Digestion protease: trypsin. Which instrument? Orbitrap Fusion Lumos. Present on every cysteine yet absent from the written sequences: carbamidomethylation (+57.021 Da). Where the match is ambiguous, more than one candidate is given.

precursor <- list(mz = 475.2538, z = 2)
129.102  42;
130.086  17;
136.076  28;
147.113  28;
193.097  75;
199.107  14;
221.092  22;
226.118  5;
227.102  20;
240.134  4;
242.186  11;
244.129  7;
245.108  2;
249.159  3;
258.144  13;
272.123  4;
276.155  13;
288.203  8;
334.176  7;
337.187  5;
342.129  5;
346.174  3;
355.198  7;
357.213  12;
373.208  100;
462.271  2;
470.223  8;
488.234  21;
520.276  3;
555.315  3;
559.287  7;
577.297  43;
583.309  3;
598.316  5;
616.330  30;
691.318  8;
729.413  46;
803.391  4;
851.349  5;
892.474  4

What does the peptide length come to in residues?
Residue count: 8.

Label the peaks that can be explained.
147.113: y1 | 276.155: y2 | 373.208: y3 | 488.234: y4 | 616.330: y5 | 729.413: y6 | 892.474: y7 | 221.092: b2 | 334.176: b3 | 462.271: b4 | 577.297: b5 | 803.391: b7 | 129.102: y1-H2O | 130.086: y1-NH3 | 258.144: y2-H2O | 355.198: y3-H2O | 470.223: y4-H2O | 598.316: y5-H2O | 559.287: b5-H2O | 193.097: a2 | 199.107: int PE-CO | 227.102: int PE | 242.186: int LK | 244.129: int KD | 342.129: int DPE | 357.213: int LKD | 520.276: int YLKD | 136.076: Imm-Y

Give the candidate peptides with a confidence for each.
GYLKDPEK [high, 99%]

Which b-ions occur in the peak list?
b2, b3, b4, b5 and b7.

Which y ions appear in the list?
y1, y2, y3, y4, y5, y6 and y7.

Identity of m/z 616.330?
m/z 616.330 = y5; the last 5 residues (KDPEK), charge 1+.